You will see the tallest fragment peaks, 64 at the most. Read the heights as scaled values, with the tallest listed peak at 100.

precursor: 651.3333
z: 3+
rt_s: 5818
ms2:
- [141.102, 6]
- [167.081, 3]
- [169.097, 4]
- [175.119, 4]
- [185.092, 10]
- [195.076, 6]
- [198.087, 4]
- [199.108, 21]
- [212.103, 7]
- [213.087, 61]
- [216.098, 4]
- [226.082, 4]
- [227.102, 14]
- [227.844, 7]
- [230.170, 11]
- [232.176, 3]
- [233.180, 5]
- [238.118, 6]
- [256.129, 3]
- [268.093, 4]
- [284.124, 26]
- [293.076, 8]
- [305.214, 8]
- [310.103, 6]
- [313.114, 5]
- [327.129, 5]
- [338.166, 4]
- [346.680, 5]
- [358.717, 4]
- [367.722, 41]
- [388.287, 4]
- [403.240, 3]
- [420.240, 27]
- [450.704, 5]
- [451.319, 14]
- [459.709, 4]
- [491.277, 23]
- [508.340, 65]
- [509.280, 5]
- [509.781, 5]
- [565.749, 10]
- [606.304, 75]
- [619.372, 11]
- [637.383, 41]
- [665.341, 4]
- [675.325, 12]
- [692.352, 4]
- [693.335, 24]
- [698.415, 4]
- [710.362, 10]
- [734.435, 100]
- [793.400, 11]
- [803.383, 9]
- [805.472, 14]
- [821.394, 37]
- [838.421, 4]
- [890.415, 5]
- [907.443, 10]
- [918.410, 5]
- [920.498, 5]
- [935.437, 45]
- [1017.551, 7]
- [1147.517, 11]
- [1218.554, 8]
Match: [+304.2071]-DADSQNPDAPEGK[+304.2071], probability 0.99
Modifications: a TMTpro tag on the N-terminus and a TMTpro tag on K13 | Molecular formula: C69[13C]14H132N18[15N]4O31 | Theoretical neutral mass: 1950.9780 Da | Explained intensity: 85% | Backbone bonds with an ion: 12 of 12 | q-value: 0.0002 | Taxon: Homo sapiens | Residues the ladder does not order: none
Fragment annotation: 734.435 (y4), 606.304 (b3), 508.340 (y2), 213.087 (int. PD), 935.437 (b6), 637.383 (y3), 367.722 (y4(2+)), 821.394 (b5), 420.240 (b1), 284.124 (int. PDA), 693.335 (b4), 491.277 (b2), 199.108 (int. PE-28), 805.472 (y5), 451.319 (y1), 227.102 (int. PE), 675.325 (b4-18), 619.372 (y3-18), 793.400 (a5), 1147.517 (b8), 185.092 (int. PD-28), 907.443 (a6), 803.383 (b5-18), 305.214 (tag ion), 1218.554 (b9), 212.103 (int. NP), 1017.551 (y7), 141.102 (int. AP-28), 918.410 (b6-17), 327.129 (int. NPD), 509.781 (y7(2+) iso1), 920.498 (y6), 509.280 (y7(2+)), 358.717 (y4-18(2+)), 169.097 (int. AP), 665.341 (a4), 216.098 (int. SQ), 198.087 (int. SQ-18), 403.240 (y5(2+))

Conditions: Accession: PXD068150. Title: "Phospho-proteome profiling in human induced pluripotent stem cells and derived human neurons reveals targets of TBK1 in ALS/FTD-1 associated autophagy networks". The sample was obtained from Homo sapiens. Experimental condition: method: TMTpro 18-plex, Orbitrap HCD MS2. Proteins were proteolysed with trypsin. The experiment used HCD for fragmentation.